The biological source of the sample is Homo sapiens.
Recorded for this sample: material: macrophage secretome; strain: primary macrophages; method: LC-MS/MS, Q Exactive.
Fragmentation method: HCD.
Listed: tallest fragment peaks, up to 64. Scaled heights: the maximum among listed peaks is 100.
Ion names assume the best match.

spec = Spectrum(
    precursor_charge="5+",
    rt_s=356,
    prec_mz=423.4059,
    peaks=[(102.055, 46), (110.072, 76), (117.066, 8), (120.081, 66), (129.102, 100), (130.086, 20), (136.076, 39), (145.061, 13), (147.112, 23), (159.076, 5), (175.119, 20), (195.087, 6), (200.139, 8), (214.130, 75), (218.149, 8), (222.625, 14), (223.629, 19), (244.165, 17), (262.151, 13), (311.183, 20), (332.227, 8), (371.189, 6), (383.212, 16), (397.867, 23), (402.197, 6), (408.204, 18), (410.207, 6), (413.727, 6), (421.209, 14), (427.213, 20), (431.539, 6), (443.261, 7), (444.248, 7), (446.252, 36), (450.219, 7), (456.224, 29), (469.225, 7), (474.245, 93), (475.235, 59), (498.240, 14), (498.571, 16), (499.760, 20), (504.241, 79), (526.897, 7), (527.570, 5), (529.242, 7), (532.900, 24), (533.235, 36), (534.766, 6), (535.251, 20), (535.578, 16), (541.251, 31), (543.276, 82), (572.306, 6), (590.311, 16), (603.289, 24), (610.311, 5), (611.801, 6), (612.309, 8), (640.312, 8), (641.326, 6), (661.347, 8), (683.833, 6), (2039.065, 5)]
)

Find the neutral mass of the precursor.
2111.993 Da, the result of (m/z minus 1.00728) times 5.

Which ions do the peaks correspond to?
b4 at 474.245, y10++ at 543.276, y15+++ at 504.241, Imm-H at 110.072, b2 at 214.130, y14+++ at 475.235, Imm-E at 102.055, Imm-Y at 136.076, a4 at 446.252, y13+++ at 456.224, b5 at 603.289, y12+++ at 427.213, y1 at 175.119, b3 at 311.183, y9++ at 499.760, y11+++ at 408.204, int SG at 145.061, y2 at 262.151, y12++ at 640.312, y11++ M+1 at 612.309, int SG-CO at 117.066, y13++ at 683.833, y6++ at 371.189, y11++ at 611.801, int GH at 195.087, y10-NH3++ at 534.766

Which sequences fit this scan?
1) RGPYESGSGHSSGLGHRESR (confident, 99%)

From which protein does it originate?
Hornerin (HRNR, Q86YZ3), residues 1037 to 1056.

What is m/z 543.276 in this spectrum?
What appears at m/z 543.276 is y10++, namely the last 10 residues (SSGLGHRESR), charge 2+.

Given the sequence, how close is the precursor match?
Theory gives m/z 423.4042; the error is then +4.1 ppm.

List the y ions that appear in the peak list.
y1, y2, y6, y9, y10, y11, y12, y13, y14 and y15.